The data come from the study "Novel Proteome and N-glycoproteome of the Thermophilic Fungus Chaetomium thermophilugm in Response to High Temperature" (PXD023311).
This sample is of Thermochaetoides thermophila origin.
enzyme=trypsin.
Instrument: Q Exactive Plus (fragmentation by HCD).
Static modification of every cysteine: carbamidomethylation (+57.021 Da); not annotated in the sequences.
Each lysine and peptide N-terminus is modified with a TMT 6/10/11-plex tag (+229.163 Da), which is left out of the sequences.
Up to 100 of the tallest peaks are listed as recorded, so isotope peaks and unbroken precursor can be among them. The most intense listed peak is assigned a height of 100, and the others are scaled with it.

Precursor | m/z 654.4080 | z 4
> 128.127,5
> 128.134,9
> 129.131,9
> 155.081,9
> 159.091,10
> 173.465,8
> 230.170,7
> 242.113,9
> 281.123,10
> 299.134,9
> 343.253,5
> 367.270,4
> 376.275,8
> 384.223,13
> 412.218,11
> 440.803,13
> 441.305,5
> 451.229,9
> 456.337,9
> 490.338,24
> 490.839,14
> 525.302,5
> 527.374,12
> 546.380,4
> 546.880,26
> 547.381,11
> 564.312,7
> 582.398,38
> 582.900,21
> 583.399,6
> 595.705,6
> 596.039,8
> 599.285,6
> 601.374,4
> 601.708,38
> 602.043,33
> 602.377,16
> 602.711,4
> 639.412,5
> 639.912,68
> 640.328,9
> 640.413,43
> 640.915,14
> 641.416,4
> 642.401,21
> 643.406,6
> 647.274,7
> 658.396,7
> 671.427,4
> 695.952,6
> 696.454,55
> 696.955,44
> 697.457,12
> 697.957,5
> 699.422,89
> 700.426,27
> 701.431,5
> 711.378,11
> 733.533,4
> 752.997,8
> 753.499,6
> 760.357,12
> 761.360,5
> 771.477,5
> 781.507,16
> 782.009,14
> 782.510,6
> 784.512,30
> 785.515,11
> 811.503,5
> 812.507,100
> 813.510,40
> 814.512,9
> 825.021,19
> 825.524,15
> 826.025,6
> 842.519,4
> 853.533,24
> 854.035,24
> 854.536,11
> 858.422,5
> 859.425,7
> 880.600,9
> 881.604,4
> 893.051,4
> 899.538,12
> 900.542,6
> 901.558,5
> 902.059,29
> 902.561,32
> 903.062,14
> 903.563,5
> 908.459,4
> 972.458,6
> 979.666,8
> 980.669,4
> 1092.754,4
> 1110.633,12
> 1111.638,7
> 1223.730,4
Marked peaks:
y1 376.275
y2 733.533
y2 2+ 367.270
y3 880.600
y3 2+ 440.803
y4 979.666
y4 2+ 490.338
y5 1092.754
y5 2+ 546.880
y6 2+ 582.398
y7 2+ 639.912
y8 2+ 696.454
y9 2+ 752.997
y10 2+ 781.507
y11 2+ 825.021
y12 2+ 853.533
y13 2+ 902.059
y13 3+ 601.708
b1 343.253
b2 456.337
b3 527.374
b4 642.401
b5 699.422
b6 812.507
b10 1110.633
y13-H2O 2+ 893.051
a5 671.427
a6 784.512
int(PG) 155.081
int(PGS) 242.113
int(PGSG) 299.134
int(PGSGL) 412.218
int(PGSGLL) 525.302
intact tag 230.170
reporter ion 128.127
reporter ion 128.134
reporter ion 129.131
y3 2+ isotope 441.305
y4 2+ isotope 490.839
y5 2+ isotope 547.381
y6 2+ isotope 582.900
y6 2+ 2nd isotope 583.399
y13 3+ isotope 602.043
y13 3+ 2nd isotope 602.377
y13 3+ 3rd isotope 602.711
y7 2+ isotope 640.413
y7 2+ 2nd isotope 640.915
y7 2+ 3rd isotope 641.416
b4 isotope 643.406
y8 2+ isotope 696.955
y8 2+ 2nd isotope 697.457
y8 2+ 3rd isotope 697.957
b5 isotope 700.426
b5 2nd isotope 701.431
y9 2+ isotope 753.499
y10 2+ isotope 782.009
y10 2+ 2nd isotope 782.510
a6 isotope 785.515
b6 isotope 813.510
b6 2nd isotope 814.512
y11 2+ isotope 825.524
y11 2+ 2nd isotope 826.025
y12 2+ isotope 854.035
y12 2+ 2nd isotope 854.536
y3 isotope 881.604
y13 2+ isotope 902.561
y13 2+ 2nd isotope 903.062
y13 2+ 3rd isotope 903.563
y4 isotope 980.669
b10 isotope 1111.638
Possible identities:
#1 LLAN(deam)GLPGSGLLDAIVFKK [firm]
Modified residues: deamidation on N4
Formula: C114[13C]12H211N24[15N]3O31
Calculated mass: 2613.6078 Da
Share of listed intensity explained: 86%
Bond coverage: 18 of 18
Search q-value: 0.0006
Taxon: Chaetomium thermophilum
Observed mass: 2613.603 Da
Order not shown by the fragments: none